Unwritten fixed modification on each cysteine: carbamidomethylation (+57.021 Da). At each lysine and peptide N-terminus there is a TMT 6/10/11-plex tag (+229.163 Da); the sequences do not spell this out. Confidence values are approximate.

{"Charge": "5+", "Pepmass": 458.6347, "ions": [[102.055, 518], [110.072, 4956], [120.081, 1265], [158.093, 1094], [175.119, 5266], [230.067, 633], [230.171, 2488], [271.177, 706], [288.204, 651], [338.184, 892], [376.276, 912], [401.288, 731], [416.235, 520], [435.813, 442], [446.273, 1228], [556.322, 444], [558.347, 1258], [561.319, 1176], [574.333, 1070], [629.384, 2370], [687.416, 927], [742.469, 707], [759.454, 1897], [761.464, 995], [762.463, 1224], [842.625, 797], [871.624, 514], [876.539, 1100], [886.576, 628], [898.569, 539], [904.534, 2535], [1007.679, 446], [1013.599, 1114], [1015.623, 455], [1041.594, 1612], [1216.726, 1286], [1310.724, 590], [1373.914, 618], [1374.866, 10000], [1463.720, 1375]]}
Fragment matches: 175.119 y1 +R, 288.204 y2 +L, 401.288 y3 +L, 561.319 y4 +C, 416.235 b2 +GE, 904.534 b4 +MK, 1041.594 b5 +H, 1463.720 b8 +FCD, 158.093 y1-17, 271.177 y2-17, 876.539 a4, 1013.599 a5, 102.055 Imm-E, 110.072 Imm-H, 120.081 Imm-F, 230.171 tag ion
Peptide call: GEMKHFCDQHCLLR
How sure: almost certain
Elemental formula: C92[13C]8H159N27[15N]2O26S3
Intensity explained: 47%
Backbone bonds with an ion: 8 of 13
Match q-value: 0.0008
From protein: Zinc finger MYM-type protein 2 (ZMYM2, Q9UBW7)
Species: Homo sapiens
Residues whose order the peaks leave open: G1-E2, M3-K4, F6-D8, Q9-H10

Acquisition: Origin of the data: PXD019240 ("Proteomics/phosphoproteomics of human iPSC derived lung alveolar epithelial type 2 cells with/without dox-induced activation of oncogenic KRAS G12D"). This one is from Homo sapiens. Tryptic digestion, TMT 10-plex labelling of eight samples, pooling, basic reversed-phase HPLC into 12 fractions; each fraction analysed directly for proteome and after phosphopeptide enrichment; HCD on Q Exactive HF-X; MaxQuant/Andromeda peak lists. Recorded for this sample: strain: iPSC line with NKX2-1 GFP and SFTPC tdTomato reporters; material: iPSC-derived alveolar epithelial type 2 cells; genotype: doxycycline-inducible KRAS G12D in AAVS1; extract: whole proteome; tmt mix: doxycycline vs vehicle. Protein cleavage by trypsin. Tandem mass spectra were obtained on Q Exactive HF-X. Where isotope peaks gave a fragment's charge, it was converted to its singly charged m/z.